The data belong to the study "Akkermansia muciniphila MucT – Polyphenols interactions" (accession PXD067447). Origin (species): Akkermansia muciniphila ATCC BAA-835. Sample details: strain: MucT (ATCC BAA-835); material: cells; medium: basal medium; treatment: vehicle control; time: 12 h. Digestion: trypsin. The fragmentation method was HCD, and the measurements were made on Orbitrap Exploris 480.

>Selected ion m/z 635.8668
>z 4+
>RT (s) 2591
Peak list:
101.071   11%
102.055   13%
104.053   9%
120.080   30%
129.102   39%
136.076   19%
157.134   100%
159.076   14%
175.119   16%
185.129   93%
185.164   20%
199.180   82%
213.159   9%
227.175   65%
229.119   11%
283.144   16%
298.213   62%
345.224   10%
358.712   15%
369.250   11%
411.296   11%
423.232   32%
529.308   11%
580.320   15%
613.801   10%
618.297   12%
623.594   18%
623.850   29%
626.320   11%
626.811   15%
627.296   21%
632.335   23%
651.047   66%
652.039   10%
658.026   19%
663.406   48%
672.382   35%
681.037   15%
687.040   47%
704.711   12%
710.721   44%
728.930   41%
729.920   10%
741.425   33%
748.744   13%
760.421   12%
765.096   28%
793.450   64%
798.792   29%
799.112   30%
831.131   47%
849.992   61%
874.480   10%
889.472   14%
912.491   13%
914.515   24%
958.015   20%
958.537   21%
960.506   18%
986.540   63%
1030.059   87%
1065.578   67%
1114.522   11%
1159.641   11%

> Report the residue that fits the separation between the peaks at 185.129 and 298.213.
Difference 113.084, in line with leucine or isoleucine (L/I) (residue mass 113.084).

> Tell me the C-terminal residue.
Residue: arginine (R).

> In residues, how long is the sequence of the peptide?
It has 25 residues.

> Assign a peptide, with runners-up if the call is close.
AIILASGSELELALKAAEKTGEGIR
Posterior probability: 99%
Runners-up: none close

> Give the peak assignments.
102.06 -> Imm-E; 157.13 -> a2; 159.08 -> int AS; 175.12 -> y1; 185.13 -> b2; 199.18 -> int II-28; 227.18 -> int II; 298.21 -> b3; 345.22 -> y3; 411.30 -> b4; 529.31 -> y15(3+); 580.32 -> y11(2+); 632.34 -> y6; 658.03 -> y19(3+); 672.38 -> y13(2+); 687.04 -> y20(3+); 710.72 -> y21(3+); 728.93 -> y14(2+); 760.42 -> y7; 793.45 -> y15(2+); 849.99 -> y16(2+); 889.47 -> y8; 914.52 -> y17(2+); 958.02 -> y18(2+); 960.51 -> y9; 986.54 -> y19(2+); 1030.06 -> y20(2+); 1065.58 -> y21(2+); 1159.64 -> y11